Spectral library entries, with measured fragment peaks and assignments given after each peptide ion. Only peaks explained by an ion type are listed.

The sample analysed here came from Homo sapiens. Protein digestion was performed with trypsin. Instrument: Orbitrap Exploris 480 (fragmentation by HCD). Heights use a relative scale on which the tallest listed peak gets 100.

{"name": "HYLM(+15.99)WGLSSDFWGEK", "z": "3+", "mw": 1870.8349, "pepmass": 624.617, "MZ": [120.081, 129.102, 130.086, 136.076, 147.113, 159.091, 281.128, 301.129, 333.176, 402.678, 414.213, 561.248, 781.347, 804.348, 868.383, 917.431, 955.416, 1068.500], "rel_int": [100, 25, 22, 48, 32, 47, 14, 16, 22, 50, 13, 41, 26, 68, 24, 15, 92, 24], "ann": ["immonium F", "y1-H2O", "y1-NH3", "immonium Y", "y1", "immonium W", "b4++", "b2", "y3", "b6++", "b3", "b4", "y6", "b6", "y7", "b7", "y8", "y9"]}
Match confidence: almost certain

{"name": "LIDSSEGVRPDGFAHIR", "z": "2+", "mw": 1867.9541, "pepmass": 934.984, "MZ": [120.081, 175.119, 199.180, 288.203, 425.261, 612.833, 677.354, 700.388, 720.869, 755.877, 764.386, 791.387, 821.898, 847.928, 878.437, 912.469, 925.979, 926.473, 957.500, 1051.545, 1169.579], "rel_int": [4, 34, 6, 3, 3, 44, 4, 81, 4, 4, 100, 8, 5, 3, 15, 18, 42, 72, 8, 4, 77], "ann": ["immonium F", "y1", "a2", "y2", "y3", "y11++", "y12++", "y6", "y13++", "y14-NH3++", "y14++", "b15++", "y15++", "b16++", "y16++", "y8", "p-H2O++", "p-NH3++", "b9", "y9-NH3", "b11"]}
Match confidence: almost certain

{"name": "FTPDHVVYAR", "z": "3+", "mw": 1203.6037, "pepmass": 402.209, "MZ": [120.081, 136.076, 175.119, 221.128, 249.123, 319.503, 350.146, 352.161, 372.711, 409.220, 430.224, 449.214, 469.745, 478.751, 508.288, 529.275, 607.356, 744.415, 859.443], "rel_int": [100, 10, 22, 38, 14, 8, 10, 6, 29, 11, 16, 5, 14, 47, 31, 11, 24, 12, 7], "ann": ["immonium F", "immonium Y", "y1", "a2", "b2", "y8+++", "int PDH", "int DHV", "y6++", "y3", "y7++", "int PDHV", "y8-H2O++", "y8++", "y4", "y9++", "y5", "y6", "y7"]}
Match confidence: almost certain